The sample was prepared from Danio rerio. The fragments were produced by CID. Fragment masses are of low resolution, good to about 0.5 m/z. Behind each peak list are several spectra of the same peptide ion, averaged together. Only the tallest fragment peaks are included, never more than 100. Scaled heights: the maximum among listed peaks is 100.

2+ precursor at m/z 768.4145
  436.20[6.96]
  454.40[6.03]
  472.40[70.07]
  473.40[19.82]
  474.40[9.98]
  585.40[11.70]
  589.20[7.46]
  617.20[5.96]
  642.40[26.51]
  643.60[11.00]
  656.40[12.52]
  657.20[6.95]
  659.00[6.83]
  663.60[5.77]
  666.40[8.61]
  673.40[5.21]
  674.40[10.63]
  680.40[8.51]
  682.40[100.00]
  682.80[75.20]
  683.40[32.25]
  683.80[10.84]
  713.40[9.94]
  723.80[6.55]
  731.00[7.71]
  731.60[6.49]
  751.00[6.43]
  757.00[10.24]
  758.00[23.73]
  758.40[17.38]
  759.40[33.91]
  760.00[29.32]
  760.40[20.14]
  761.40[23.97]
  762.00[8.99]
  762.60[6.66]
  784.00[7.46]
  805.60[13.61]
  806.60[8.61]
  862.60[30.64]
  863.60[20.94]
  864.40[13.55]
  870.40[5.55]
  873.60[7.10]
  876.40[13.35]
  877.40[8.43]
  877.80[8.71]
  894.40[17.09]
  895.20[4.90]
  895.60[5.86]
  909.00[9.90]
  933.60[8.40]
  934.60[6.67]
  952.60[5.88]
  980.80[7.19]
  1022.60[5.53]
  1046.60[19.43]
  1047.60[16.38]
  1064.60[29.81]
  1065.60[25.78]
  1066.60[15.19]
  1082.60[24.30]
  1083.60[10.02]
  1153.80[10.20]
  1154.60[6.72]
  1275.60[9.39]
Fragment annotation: 472.40: y4, 585.40: y5, 642.40: y6, 805.60: y7, 862.60: y8, 1082.60: y10, 1153.80: y11, 682.40: y13²⁺, 674.40: b7, 731.60: b8, 894.40: b9, 1064.60: b11, 436.20: b5-H2O, 656.40: b7-H2O, 713.40: b8-H2O, 876.40: b9-H2O, 933.60: b10-H2O, 1046.60: b11-H2O, 759.40: p-H2O²⁺, 473.40: y4 iso1, 643.60: y6 iso1, 806.60: y7 iso1, 863.60: y8 iso1, 877.40: b9-H2O iso1, 1047.60: b11-H2O iso1, 1083.60: y10 iso1
Sequences that fit:
1. ATPLAGYGYGLPISR (high, 99%)
Molecular formula: C71H110N18O20
Theoretical neutral mass: 1534.8144 Da
Intensity explained: 53%
Cleavages seen: 8 of 14
Stretches of unproven order: A1-T2, P3-L4, G6-Y7, P12-R15